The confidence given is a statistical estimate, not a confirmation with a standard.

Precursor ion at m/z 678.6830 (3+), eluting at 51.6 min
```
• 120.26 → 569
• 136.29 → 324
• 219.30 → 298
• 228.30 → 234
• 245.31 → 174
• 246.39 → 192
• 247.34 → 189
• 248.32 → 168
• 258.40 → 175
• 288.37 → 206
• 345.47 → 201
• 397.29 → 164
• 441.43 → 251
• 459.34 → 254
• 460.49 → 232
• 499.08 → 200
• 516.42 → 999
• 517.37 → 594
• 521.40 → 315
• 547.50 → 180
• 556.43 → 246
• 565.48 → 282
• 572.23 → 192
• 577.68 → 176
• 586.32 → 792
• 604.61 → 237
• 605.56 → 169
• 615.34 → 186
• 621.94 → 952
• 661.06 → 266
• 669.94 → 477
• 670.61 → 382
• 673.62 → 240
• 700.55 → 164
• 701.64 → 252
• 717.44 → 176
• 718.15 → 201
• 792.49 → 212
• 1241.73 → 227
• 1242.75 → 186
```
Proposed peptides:
1) VFLRPSPEDEAIYGPNTK with an M+1 precursor (80%)
Measured neutral mass: 2033.027 Da (M+1 peak)
Ion assignments: imm(F) = 120.26, imm(Y) = 136.29, a2 = 219.30, y4 = 459.34, b4 or y5 = 516.42, b9²⁺ = 521.40, b6 = 700.55, y7 = 792.49, b11 = 1241.73, b11 isotope = 1242.75

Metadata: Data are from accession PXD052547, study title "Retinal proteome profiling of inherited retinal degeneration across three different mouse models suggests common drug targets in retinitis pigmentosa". This one is from Mus musculus. Protein digestion was performed with trypsin. Measured on Orbitrap Fusion Lumos (HCD). Fragment m/z values are accurate only to about 0.5.